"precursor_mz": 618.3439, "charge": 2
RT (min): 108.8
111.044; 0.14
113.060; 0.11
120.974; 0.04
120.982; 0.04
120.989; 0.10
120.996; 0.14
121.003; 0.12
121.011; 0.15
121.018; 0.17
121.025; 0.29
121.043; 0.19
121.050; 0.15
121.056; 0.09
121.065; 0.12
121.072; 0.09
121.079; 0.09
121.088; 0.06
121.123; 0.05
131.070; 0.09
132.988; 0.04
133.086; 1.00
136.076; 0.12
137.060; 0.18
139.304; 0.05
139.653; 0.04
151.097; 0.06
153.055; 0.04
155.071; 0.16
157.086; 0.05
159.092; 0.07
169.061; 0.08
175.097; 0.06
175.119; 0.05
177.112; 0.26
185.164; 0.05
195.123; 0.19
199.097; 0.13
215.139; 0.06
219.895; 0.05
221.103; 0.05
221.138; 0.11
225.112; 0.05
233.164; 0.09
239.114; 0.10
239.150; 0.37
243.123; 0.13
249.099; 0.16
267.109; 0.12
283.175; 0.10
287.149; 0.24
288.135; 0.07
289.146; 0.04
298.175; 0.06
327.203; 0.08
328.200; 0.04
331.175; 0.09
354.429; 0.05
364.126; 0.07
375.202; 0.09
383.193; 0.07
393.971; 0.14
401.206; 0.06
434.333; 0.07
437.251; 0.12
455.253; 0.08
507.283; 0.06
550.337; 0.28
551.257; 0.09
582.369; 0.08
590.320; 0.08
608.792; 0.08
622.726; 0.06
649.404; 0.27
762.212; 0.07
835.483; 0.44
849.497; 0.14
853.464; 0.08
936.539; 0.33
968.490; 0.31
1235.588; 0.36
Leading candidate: EGITWVLVYR
Probability correct: 99%
Could also be: none close
Mods: none; Elemental formula: C59H90N14O15; Monoisotopic mass: 1234.6710 Da; Error: +1.8 ppm; Bonds covered: 6 of 9; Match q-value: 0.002; Protein: Calcium load-activated calcium channel (TMCO1, Q9UM00); Protein positions: 74-83; Taxon: Homo sapiens; Observed mass: 1234.673 Da; Order taken from the database: E1-I3, V8-Y9
Matched peaks:
ion	m/z
y6	835.483
y7	936.539
y4	550.337
y5	649.404
imm. Y	136.076
y3	437.251
b2-H2O	169.061
b4-H2O	383.193
imm. W	159.092
b4	401.206
y1	175.119

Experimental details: The sample was prepared from Homo sapiens. The sample: material: primary tumor tissue (colon); clinical group: colorectal adenocarcinoma; extract: HLA class I peptides (W6/32 immunoprecipitation). Peptides analyzed as is, no protease digest. Spectra from Orbitrap Ascend.